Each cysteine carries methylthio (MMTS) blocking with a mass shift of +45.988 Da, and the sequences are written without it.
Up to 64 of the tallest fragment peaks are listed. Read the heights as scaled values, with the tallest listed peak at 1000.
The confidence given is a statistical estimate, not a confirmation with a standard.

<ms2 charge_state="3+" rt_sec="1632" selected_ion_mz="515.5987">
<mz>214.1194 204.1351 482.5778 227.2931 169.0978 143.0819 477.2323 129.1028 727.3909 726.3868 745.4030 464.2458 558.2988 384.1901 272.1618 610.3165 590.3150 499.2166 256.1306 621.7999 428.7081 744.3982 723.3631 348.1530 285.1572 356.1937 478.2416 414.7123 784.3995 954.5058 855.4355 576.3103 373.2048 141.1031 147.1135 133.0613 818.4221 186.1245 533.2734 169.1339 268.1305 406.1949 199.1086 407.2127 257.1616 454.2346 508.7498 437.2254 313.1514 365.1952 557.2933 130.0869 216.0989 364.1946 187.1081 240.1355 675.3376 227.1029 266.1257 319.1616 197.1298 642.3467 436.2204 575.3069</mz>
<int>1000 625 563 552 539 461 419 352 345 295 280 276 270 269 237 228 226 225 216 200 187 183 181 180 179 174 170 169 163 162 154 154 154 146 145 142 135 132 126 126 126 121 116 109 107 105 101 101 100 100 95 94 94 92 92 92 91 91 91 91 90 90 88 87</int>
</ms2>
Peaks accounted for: 129.10 (y1-H2O); 130.09 (y1-NH3); 147.11 (y1); 169.13 (a2); 186.12 (y2-H2O); 187.11 (y2-NH3); 197.13 (b2); 204.14 (y2); 266.13 (int(AGH)); 272.16 (int(IAS)); 319.16 (y3); 356.19 (int(QVAG)); 364.19 (y7++); 365.20 (int(HQV)); 384.19 (y8-NH3++); 406.19 (y4); 407.21 (y12+++); 477.23 (y5); 478.24 (b9++); 482.58 (y14+++); 533.27 (y11-NH3++); 590.32 (y6); 610.32 (y12++); 723.36 (y14++); 784.40 (y8); 818.42 (b8); 855.44 (y9); 954.51 (y10)
Putative peptide: VPEHQVAGHIASDGK, 0.99
Monoisotopic mass: 1543.7743 Da; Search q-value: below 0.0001; Stretches of unproven order: H4-Q5

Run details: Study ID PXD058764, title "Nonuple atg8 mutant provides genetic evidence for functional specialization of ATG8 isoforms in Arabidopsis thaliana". The sample derives from Arabidopsis thaliana. Sample conditions: strain: Col-0; material: seedlings, 7-day-old; extract: streptavidin pull-down of biotinylated proteins, on-bead trypsin digest. The protein sample was treated with trypsin for digestion. The instrument in this experiment was Orbitrap Exploris 480; ions were fragmented by HCD.